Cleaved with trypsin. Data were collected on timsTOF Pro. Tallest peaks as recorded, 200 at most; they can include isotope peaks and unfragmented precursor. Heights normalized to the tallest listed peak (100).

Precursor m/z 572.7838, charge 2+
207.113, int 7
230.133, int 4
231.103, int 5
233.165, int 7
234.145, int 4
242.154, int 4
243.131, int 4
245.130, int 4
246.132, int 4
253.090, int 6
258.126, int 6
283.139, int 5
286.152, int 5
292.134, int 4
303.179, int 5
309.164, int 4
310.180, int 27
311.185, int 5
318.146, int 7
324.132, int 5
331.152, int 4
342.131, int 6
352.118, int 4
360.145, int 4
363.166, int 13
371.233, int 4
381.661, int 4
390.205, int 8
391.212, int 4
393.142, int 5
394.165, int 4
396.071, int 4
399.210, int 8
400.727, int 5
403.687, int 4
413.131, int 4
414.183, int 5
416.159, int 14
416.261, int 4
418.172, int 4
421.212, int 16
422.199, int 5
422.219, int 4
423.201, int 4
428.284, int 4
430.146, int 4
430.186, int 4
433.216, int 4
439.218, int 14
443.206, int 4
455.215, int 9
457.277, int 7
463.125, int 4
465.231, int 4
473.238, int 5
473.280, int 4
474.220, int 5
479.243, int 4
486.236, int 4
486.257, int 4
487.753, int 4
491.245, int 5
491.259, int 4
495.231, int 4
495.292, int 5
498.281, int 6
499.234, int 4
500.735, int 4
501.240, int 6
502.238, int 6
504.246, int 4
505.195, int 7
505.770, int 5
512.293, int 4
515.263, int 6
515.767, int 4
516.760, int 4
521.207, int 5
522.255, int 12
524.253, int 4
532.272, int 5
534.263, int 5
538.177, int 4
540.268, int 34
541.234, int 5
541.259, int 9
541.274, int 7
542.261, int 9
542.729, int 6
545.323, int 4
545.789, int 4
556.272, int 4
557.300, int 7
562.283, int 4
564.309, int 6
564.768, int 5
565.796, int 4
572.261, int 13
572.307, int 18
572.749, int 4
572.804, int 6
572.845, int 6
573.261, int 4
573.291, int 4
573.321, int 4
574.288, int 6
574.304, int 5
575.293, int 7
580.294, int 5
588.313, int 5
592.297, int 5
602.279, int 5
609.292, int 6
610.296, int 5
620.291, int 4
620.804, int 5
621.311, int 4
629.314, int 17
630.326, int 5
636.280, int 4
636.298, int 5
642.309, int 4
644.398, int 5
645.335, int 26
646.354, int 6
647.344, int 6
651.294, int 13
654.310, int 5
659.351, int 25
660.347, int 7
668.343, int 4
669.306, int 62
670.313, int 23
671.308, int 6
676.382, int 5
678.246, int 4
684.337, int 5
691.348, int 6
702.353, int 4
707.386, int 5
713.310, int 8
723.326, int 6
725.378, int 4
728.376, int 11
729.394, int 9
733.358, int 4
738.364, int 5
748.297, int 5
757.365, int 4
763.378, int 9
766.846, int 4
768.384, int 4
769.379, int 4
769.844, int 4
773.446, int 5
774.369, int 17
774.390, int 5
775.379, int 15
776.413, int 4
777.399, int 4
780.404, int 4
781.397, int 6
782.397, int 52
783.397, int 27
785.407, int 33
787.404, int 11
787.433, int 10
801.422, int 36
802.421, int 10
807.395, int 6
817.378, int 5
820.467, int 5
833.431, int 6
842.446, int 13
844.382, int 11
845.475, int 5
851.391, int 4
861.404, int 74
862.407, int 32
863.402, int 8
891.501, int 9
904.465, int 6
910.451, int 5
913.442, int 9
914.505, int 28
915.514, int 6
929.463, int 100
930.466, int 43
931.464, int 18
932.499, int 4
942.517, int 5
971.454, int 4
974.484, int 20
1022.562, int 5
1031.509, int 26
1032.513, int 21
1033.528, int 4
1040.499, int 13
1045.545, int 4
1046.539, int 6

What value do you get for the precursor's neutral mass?
It is 1143.553 Da, since (m/z − 1.00728) × 2 gives that value.

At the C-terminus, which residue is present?
Residue: lysine (K).

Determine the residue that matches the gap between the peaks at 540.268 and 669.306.
Taking the difference yields 129.038, in agreement with glutamate (E), residue mass 129.043.

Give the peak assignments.
y2 310.180, y3 439.218, y4 540.268, y5 669.306, y6 782.397, y7 929.463, y7++ 465.231, b3 363.166, y3-H2O 421.212, y3-NH3 422.199, y4-H2O 522.255, y5-H2O 651.294, y8-NH3 1040.499, b7-H2O 817.378, internal-FLE 390.205, internal-TEY 394.165, y2 isotope 311.185, internal-FLE isotope 391.212, y3-H2O isotope 422.219, y4 isotope 541.274, y5 isotope 670.313, y6 isotope 783.397, y7 isotope 930.466, y7 2nd isotope 931.464

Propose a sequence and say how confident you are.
{"SQFLETEYK": "secure, 99%"}